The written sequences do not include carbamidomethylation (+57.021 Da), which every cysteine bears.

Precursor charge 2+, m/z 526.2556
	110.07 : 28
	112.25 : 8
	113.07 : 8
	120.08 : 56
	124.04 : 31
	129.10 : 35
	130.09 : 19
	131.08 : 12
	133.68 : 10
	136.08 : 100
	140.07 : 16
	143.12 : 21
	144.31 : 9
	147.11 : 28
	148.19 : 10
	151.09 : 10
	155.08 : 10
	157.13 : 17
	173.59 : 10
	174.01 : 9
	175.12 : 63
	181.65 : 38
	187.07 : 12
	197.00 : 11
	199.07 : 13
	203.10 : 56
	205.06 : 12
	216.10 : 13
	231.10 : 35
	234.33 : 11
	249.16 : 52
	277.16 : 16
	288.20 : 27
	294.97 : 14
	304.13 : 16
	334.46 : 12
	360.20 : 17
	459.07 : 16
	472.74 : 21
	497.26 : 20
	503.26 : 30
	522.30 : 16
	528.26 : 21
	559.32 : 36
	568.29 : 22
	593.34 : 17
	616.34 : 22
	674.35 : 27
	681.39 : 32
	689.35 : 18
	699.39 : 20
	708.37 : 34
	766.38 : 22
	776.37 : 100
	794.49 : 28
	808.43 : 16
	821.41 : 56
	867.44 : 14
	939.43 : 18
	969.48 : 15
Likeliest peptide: TEFDAAEIR - 0.98
Modifications: none
Chemical formula: C45H70N12O17
Error: -1.5 ppm
Share of listed intensity explained: 24%
Order not fixed by the main ion series: T1-E2, A5-E7
Assignments: 175.12 is y1+, 288.20 is y2+, 559.32 is y5+, 674.35 is y6+, 821.41 is y7+, 231.10 is b2+, 203.10 is a2+, 120.08 is imm. F

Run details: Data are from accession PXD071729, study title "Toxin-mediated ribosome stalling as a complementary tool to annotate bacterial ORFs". The sample was taken from Mycobacterium tuberculosis H37Rv. Proteins were subjected to digestion with trypsin. The experiment used Orbitrap Eclipse as its mass spectrometer.